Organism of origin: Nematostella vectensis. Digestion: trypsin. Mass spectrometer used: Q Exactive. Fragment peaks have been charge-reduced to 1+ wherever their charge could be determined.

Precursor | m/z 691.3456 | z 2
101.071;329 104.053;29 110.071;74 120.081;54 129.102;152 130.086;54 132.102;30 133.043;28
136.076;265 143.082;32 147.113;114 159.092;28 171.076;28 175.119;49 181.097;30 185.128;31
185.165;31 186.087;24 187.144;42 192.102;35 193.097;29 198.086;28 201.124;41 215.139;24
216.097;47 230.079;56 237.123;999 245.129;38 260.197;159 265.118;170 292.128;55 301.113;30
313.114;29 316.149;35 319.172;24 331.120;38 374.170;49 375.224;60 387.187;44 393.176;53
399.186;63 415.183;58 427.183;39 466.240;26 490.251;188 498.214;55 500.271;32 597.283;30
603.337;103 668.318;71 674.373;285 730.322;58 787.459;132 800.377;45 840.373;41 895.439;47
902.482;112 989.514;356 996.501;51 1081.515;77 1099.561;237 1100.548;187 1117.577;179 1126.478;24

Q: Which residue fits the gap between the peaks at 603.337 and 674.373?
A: Observed difference: 71.036. Matching residue: alanine (A). Residue mass: 71.037.

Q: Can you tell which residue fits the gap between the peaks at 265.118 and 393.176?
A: Delta = 128.058; match: glutamine (Q) (residue mass 128.059).

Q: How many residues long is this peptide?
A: 12 residues in total.

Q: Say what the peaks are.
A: 101.071: immonium Q, 129.102: y1-H2O, 130.086: y1-NH3, 136.076: immonium Y, 147.113: y1, 185.128: internal-IA, 198.086: internal-QS-H2O, 216.097: internal-QS, 237.123: a2, 260.197: y2, 265.118: b2, 292.128: internal-YQ, 316.149: internal-SDI, 375.224: y3, 387.187: internal-SDIA, 393.176: b3, 415.183: internal-ALDD, 490.251: y4, 603.337: y5, 674.373: y6, 787.459: y7, 902.482: y8, 989.514: y9, 1099.561: y10-H2O, 1100.548: y10-NH3, 1117.577: y10

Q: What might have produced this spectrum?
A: TYQSDIALDDIK [high]

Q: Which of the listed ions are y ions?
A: y1, y2, y3, y4, y5, y6, y7, y8, y9 and y10.

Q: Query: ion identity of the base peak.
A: It is a2 at m/z 237.123: the first 2 residues (TY), charge 1+, minus CO.

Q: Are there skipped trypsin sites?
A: Missed cleavages: none.